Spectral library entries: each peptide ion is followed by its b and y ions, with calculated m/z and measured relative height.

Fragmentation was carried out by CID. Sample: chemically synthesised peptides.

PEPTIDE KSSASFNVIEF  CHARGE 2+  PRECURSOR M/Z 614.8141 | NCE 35
(1100.5259, 1) [y_10]
(1063.5419, 33) [b_10]
(1013.4938, 1) [y_9]
(934.4993, 100) [b_9]
(926.4618, 1) [y_8]
(855.4247, 3) [y_7]
(821.4152, 37) [b_8]
(768.3926, 3) [y_6]
(722.3468, 6) [b_7]
(621.3243, 1) [y_5]
(608.3038, 2) [b_6]
(532.2745, 60) [b_10(2+)]
(507.2813, 2) [y_4]
(467.7533, 15) [b_9(2+)]
(461.2354, 4) [b_5]
(411.2112, 5) [b_8(2+)]
(408.2129, 11) [y_3]
(374.2034, 3) [b_4]
(303.1663, 1) [b_3]
(295.1288, 17) [y_2]
(231.1214, 12) [b_5(2+)]
(216.1343, 1) [b_2]

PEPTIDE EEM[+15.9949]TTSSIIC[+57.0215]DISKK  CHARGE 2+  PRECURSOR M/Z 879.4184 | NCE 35
(1611.7240, 8) [b_14]
(1499.7444, 3) [y_13]
(1483.6290, 2) [b_13]
(1396.5970, 7) [b_12]
(1352.7090, 16) [y_12]
(1283.5129, 8) [b_11]
(1251.6613, 24) [y_11]
(1168.4861, 3) [b_10]
(1150.6136, 71) [y_10]
(1063.5817, 38) [y_9]
(1008.4554, 5) [b_9]
(976.5496, 22) [y_8]
(895.3713, 4) [b_8]
(863.4655, 72) [y_7]
(814.8972, 42) [y_14(2+)]
(806.3657, 9) [b_14(2+)]
(782.2873, 9) [b_7]
(750.3815, 100) [y_6]
(750.3759, 100) [y_13(2+)]
(695.2552, 5) [b_6]
(676.8582, 8) [y_12(2+)]
(626.3343, 4) [y_11(2+)]
(608.2232, 4) [b_5]
(590.3508, 23) [y_5]
(575.8105, 4) [y_10(2+)]
(532.2944, 1) [y_9(2+)]
(507.1755, 5) [b_4]
(475.3239, 15) [y_4]
(406.1279, 3) [b_3]
(362.2398, 8) [y_3]
(275.2078, 1) [y_2]
(259.0925, 1) [b_2]

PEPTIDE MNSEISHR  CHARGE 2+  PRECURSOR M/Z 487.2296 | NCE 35
(842.4115, 19) [y_7]
(799.3403, 13) [b_7]
(728.3686, 100) [y_6]
(662.2814, 3) [b_6]
(641.3365, 23) [y_5]
(575.2494, 9) [b_5]
(512.2939, 52) [y_4]
(462.1653, 27) [b_4]
(421.7094, 50) [y_7(2+)]
(400.1738, 17) [b_7(2+)]
(399.2099, 75) [y_3]
(364.6879, 27) [y_6(2+)]
(333.1227, 11) [b_3]
(321.1719, 1) [y_5(2+)]
(312.1779, 18) [y_2]
(256.6506, 2) [y_4(2+)]
(246.0907, 34) [b_2]
(175.1190, 21) [y_1]

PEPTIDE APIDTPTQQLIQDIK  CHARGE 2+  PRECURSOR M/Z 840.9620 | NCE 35
(1609.8795, 1) [y_14]
(1534.8112, 6) [b_14]
(1512.8268, 7) [y_13]
(1421.7271, 17) [b_13]
(1399.7427, 26) [y_12]
(1306.7002, 5) [b_12]
(1284.7158, 28) [y_11]
(1183.6681, 100) [y_10]
(1178.6416, 13) [b_11]
(1086.6154, 5) [y_9]
(1065.5575, 8) [b_10]
(985.5677, 4) [y_8]
(952.4734, 4) [b_9]
(857.5091, 6) [y_7]
(824.4149, 4) [b_8]
(805.4434, 16) [y_14(2+)]
(756.9171, 2) [y_13(2+)]
(729.4505, 9) [y_6]
(700.3750, 1) [y_12(2+)]
(696.3563, 2) [b_7]
(642.8615, 7) [y_11(2+)]
(616.3665, 11) [y_5]
(595.3086, 1) [b_6]
(592.3377, 7) [y_10(2+)]
(543.8113, 1) [y_9(2+)]
(503.2824, 11) [y_4]
(498.2558, 13) [b_5]
(493.2875, 1) [y_8(2+)]
(429.2582, 1) [y_7(2+)]
(397.2082, 10) [b_4]
(375.2238, 5) [y_3]
(282.1812, 2) [b_3]
(260.1969, 4) [y_2]

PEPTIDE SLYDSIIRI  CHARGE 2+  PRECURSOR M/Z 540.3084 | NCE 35
(948.5149, 16) [b_8]
(879.4935, 47) [y_7]
(792.4138, 8) [b_7]
(716.4301, 18) [y_6]
(679.3297, 7) [b_6]
(601.4032, 11) [y_5]
(566.2457, 3) [b_5]
(514.3712, 7) [y_4]
(496.7924, 4) [y_8(2+)]
(479.2137, 6) [b_4]
(474.7611, 100) [b_8(2+)]
(440.2504, 18) [y_7(2+)]
(401.2871, 22) [y_3]
(364.1867, 7) [b_3]
(358.7187, 1) [y_6(2+)]
(301.2052, 1) [y_5(2+)]
(288.2030, 17) [y_2]
(257.6892, 1) [y_4(2+)]
(201.1234, 15) [b_2]